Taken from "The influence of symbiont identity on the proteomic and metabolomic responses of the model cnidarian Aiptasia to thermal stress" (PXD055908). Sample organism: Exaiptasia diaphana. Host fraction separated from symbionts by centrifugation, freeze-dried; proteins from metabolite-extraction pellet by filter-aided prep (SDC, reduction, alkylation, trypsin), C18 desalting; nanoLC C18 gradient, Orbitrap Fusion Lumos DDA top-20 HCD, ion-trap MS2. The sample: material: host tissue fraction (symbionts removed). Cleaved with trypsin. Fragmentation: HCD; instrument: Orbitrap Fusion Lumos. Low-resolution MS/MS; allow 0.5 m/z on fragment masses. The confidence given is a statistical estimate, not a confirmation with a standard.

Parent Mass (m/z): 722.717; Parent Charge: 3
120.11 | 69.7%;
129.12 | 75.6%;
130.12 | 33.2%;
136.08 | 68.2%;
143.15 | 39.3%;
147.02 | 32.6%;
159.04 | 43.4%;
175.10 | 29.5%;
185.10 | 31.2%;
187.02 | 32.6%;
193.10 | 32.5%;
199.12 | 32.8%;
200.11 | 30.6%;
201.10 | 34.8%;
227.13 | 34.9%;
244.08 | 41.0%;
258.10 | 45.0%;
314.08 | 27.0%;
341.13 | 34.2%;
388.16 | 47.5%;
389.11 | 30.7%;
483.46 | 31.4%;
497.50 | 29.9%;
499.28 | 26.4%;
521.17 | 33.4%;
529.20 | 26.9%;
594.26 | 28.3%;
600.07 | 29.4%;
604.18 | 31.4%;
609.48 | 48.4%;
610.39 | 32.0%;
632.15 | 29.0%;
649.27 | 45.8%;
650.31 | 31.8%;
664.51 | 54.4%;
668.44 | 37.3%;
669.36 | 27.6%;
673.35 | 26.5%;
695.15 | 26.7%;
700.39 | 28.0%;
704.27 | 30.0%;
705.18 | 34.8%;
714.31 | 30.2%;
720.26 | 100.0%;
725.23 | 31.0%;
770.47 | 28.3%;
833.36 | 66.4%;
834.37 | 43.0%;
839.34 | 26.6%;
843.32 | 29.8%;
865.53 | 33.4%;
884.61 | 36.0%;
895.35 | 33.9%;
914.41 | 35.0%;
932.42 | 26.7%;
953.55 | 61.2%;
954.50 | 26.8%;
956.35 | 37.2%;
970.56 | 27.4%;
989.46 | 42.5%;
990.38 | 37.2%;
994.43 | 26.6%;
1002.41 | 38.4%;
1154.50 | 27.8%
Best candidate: [Gln->pyro-Glu]-QDIPESSKPVIGVLAQETSGK [high]
PTMs: cyclisation to pyroglutamate on the N-terminus | Molecular formula: C94H156N24O34 | Calculated monoisotopic mass: 2165.1216 Da | Intensity explained: 24% | Protein's organism: Exaiptasia diaphana | Order not fixed by the main ion series: Q1-D2, I3-P4, E5-S7, K8-P9, V10-I11, E17-G20
Matched peaks:
* 147.02 = y1
* 227.13 = b2
* 483.46 = b9^2+
* 521.17 = y5
* 632.15 = y6-NH3
* 649.27 = y6
* 714.31 = y14^2+
* 720.26 = y7
* 833.36 = y8
* 834.37 = y8 13C
* 865.53 = y17^2+
* 932.42 = y9
* 970.56 = y19^2+
* 989.46 = y10